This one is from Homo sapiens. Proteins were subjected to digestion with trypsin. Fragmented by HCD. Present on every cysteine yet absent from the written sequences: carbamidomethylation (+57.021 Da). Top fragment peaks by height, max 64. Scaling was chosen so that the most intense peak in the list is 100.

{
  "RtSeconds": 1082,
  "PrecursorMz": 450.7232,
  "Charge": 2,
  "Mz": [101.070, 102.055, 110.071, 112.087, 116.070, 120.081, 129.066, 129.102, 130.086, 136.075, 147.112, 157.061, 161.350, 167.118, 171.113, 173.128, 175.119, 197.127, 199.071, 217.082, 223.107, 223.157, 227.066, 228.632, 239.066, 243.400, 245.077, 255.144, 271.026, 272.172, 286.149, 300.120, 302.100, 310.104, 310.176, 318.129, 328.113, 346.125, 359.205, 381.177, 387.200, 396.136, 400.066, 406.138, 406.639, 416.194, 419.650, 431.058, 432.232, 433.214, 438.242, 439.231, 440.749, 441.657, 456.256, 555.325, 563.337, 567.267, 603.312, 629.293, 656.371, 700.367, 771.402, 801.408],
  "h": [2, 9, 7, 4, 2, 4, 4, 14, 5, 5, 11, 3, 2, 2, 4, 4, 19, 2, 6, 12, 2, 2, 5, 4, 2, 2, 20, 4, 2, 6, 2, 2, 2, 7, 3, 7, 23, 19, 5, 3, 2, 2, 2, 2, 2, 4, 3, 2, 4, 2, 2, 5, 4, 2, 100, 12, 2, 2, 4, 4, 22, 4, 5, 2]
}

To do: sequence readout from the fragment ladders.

The precursor has m/z 450.7232 and charge 2+, which gives a neutral mass of 899.432 Da.

Stepping through the y ions from the C-terminus, beginning from water plus a proton (19.018):
y1 175.119: +156.101 = R
y2 272.172: +97.053 = P
y3 359.205: +87.033 = S
y4 456.256: +97.051 = P
y5 555.325: +99.069 = V
y6 656.371: +101.046 = T
y7 771.402: +115.031 = D
How far from the last y ion to MH+? 129.04 = perhaps E

b-ion series, N-terminus onward, starting at 1.007 (a proton):
b2 245.077: +244.070 = a mass that would fit D + E, or M(+15.99) + P
b3 346.125: +101.048 = T

Partial sequence: {129.04}DTVPSPR.

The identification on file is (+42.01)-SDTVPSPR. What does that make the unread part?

(+42.01)-S weighs 129.043, for the gap of 129.04.
Its calculated mass is 899.435 Da, and the precursor gives 899.432.

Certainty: confident, 99%
Fragment matches: 102.055 is a1, 112.087 is R-17 immonium, 175.119 is y1, 197.127 is internal VP, 217.082 is a2, 227.066 is b2-18, 228.632 is y4^2+, 245.077 is b2, 255.144 is y2-17, 272.172 is y2, 318.129 is a3, 328.113 is b3-18, 346.125 is b3, 359.205 is y3, 438.242 is y4-18, 439.231 is y4-17, 456.256 is y4, 555.325 is y5, 656.371 is y6, 771.402 is y7